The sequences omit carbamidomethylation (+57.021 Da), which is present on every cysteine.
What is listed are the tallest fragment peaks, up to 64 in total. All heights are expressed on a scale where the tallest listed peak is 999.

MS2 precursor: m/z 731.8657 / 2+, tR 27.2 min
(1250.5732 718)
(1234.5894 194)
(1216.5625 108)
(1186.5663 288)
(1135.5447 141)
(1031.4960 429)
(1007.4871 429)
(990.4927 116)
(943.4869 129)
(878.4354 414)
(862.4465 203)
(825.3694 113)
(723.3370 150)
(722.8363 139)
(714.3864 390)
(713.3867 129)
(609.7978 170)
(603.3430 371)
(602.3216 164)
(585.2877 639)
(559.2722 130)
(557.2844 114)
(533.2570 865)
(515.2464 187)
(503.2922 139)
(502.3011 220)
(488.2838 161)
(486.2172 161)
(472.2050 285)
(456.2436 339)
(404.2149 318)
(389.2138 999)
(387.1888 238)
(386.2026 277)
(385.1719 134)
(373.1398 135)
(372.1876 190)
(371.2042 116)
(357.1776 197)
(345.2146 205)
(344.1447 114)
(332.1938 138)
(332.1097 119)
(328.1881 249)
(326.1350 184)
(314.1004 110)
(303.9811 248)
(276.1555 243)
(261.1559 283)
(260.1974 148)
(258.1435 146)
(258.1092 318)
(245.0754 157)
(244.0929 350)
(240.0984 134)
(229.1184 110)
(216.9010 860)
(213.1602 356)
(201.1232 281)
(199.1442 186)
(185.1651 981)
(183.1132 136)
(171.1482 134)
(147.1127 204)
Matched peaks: 147.1127 (y1 +K), 332.1938 (y3 +GQ), 389.2138 (y4 +G), 502.3011 (y5 +I), 603.3430 (y6 +T), 878.4354 (y8 +M[+15.9949]Q), 1007.4871 (y9 +E), 1135.5447 (y10 +Q), 1250.5732 (y11 +D), 213.1602 (b2 +VI), 328.1881 (b3 +D), 456.2436 (b4 +Q), 585.2877 (b5 +E), 258.1435 (y2-NH3), 371.2042 (y4-H2O), 372.1876 (y4-NH3), 713.3867 (y7-H2O), 714.3864 (y7-NH3), 943.4869 (y9-CH4SO), 559.2722 (y10-H2O^2), 1186.5663 (y11-CH4SO), 185.1651 (a2), 201.1232 (int ID-CO), 229.1184 (int ID), 240.0984 (int QE-H2O), 244.0929 (int DQ), 258.1092 (int QE), 357.1776 (int IDQ), 486.2172 (int IDQE)
Best match: VIDQEM[+15.9949]QTIGGQK
Assignment confidence: almost certain, 99%
Elemental formula: C60H103N17O23S; Theoretical neutral mass: 1461.7133 Da; Precursor mass error: +2.4 ppm; Bonds covered: 9 of 12; Protein match: Probable proline--tRNA ligase, mitochondrial (PARS2, A0AAA9T877); Position in protein: 104-116; Measured neutral mass: 1461.717 Da; Order taken from the database: V1-I2, M6-Q7, G11-Q12

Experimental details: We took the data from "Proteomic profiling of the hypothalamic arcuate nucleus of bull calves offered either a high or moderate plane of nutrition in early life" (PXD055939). Material from Bos taurus was analysed. The sample: material: hypothalamic arcuate nucleus. Enzyme: trypsin. The mass spectrometer used was Q Exactive HF, with HCD as the fragmentation method.